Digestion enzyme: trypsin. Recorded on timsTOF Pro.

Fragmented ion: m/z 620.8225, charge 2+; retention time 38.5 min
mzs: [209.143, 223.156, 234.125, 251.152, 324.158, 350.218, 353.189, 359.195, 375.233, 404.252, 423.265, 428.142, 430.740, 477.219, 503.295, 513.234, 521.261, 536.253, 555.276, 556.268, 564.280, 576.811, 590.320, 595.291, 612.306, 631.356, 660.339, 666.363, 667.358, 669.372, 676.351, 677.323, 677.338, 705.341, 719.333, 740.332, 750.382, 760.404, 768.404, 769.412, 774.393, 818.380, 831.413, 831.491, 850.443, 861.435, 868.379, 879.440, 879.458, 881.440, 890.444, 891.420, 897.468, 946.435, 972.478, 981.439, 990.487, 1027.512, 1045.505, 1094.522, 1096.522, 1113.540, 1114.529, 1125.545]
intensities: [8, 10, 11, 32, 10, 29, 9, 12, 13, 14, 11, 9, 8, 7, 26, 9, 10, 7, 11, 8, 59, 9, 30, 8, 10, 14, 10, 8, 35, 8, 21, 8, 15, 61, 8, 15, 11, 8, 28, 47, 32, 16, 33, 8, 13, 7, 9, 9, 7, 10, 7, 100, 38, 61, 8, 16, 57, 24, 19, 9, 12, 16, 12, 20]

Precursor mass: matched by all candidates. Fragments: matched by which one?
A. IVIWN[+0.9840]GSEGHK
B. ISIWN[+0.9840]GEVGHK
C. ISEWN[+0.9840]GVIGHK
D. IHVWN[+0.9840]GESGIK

IHVWN[+0.9840]GESGIK, labeled D. Matches (b and y ions) = 2 for A, 2 for B, 2 for C and 10 for D.

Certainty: almost certain, 98%
Assignments:
223.16 → a2
251.15 → b2
350.22 → b3
404.25 → y4
555.28 → y10-H2O²⁺
564.28 → y10²⁺
590.32 → y6
612.31 → precursor-NH3²⁺
705.34 → y7
891.42 → y8
972.48 → y9-H2O
981.44 → b9
990.49 → y9
1094.52 → b10